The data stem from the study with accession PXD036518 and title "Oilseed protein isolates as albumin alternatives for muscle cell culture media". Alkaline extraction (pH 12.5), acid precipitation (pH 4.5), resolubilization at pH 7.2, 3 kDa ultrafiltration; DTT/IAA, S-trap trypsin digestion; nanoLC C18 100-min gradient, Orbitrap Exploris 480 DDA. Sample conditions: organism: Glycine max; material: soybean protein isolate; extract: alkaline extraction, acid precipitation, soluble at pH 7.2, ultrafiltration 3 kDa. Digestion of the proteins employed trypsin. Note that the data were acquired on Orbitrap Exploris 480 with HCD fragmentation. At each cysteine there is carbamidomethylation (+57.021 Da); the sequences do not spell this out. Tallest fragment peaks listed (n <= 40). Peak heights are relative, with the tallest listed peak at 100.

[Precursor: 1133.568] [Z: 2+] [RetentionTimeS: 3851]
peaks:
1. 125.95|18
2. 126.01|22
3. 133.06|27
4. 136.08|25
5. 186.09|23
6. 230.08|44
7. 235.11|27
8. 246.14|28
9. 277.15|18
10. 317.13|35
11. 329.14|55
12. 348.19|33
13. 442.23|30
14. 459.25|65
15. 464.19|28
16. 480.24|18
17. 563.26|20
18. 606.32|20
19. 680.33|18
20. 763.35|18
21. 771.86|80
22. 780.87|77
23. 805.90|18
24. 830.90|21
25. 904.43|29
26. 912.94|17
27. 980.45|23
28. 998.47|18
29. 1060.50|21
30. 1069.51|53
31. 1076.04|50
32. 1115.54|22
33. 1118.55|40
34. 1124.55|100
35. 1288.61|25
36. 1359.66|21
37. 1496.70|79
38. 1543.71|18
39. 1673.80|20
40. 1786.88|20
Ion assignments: 133.06 y1; 246.14 y2; 480.24 y4; 186.09 b2; 317.13 b3; 464.19 b4; 563.26 b5; 1288.61 b11; 1359.66 b12; 680.33 b12²⁺; 780.87 b14²⁺; 1673.80 b15; 1786.88 b16; 771.86 b14-H2O²⁺; 235.11 internal YA; 277.15 internal IY; 348.19 internal IYA; 136.08 Y immonium
Sequences that fit: {"NAMFVPHYTLNANSIIYALN": "99%"}
Formula: C104H156N26O29S | Matched intensity: 41% | Bond coverage: 11 of 19 | Neutral mass: 2265.121 Da | Cleavage: one end was not made by the enzyme | Stretches of unproven order: N1-A2, P6-N11, N13-S14, Y17-A18